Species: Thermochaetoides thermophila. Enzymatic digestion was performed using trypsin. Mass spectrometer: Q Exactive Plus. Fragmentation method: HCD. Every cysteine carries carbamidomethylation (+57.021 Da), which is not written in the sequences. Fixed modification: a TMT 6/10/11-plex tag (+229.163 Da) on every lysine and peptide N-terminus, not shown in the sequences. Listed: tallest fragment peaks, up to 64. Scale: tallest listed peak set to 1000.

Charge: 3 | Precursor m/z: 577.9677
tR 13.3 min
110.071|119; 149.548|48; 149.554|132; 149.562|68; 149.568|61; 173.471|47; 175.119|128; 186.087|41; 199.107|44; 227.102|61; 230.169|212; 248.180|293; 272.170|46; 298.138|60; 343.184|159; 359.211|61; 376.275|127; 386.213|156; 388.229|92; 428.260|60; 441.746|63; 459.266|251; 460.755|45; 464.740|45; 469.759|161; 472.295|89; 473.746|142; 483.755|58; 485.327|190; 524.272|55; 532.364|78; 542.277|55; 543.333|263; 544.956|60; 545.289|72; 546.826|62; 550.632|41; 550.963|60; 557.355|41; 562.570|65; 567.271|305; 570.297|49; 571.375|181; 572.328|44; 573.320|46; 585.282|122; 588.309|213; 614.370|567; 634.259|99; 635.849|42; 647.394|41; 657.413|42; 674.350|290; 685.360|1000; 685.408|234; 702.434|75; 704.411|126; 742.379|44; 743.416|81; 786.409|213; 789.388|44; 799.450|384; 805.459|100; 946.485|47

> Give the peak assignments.
175.119 (y1), 186.087 (internal AN), 199.107 (internal TP), 227.102 (internal PE), 230.169 (tag ion), 298.138 (internal PEA), 343.184 (y7(2+)), 359.211 (b1), 388.229 (y4), 459.266 (y5), 472.295 (b2), 543.333 (b3), 570.297 (y6-H2O), 588.309 (y6), 614.370 (b4), 657.413 (a5), 685.360 (y7), 685.408 (b5), 786.409 (y8), 799.450 (b6), 946.485 (b7)

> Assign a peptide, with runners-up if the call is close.
ELAAANM(+15.99)TPEAAAAR
Estimated confidence: 0.99
Runners-up: none

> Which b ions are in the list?
b1, b2, b3, b4, b5, b6 and b7.

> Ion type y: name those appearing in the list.
y1, y4, y5, y6, y7 and y8.